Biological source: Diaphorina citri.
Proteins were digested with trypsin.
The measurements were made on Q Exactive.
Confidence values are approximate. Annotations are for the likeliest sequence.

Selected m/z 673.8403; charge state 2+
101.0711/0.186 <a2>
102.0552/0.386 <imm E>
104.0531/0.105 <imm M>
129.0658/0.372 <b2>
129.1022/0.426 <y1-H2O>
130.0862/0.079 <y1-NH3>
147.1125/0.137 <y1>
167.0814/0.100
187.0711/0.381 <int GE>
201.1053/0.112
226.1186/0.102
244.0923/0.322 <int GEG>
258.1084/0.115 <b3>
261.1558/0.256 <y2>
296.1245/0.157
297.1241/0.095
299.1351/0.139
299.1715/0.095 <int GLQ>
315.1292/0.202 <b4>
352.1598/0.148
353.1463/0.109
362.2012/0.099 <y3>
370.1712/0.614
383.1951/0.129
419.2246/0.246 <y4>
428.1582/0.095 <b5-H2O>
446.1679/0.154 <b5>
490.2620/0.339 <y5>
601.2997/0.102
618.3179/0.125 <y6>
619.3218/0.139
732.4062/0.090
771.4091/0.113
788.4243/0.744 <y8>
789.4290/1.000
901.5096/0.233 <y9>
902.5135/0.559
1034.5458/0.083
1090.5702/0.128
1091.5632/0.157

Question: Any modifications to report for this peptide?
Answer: None to report.

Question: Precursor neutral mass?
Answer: 1345.666 Da, i.e. (m/z − 1.00728) × 2.

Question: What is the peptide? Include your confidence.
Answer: {"AGEGMIGLQAGTNK": "99%"}

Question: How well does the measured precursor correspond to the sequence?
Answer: Error 0.0 ppm vs. calculated m/z 673.8403.

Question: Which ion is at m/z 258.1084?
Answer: m/z 258.1084 is labelled b3, which refers to the first 3 residues (AGE), charge 1+.

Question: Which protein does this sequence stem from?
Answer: LOW QUALITY PROTEIN: muscle-specific protein 20-like (LOC103519993, A0A3Q0JF18), residues 134 to 147; the same sequence is also encoded elsewhere (other genes: 1).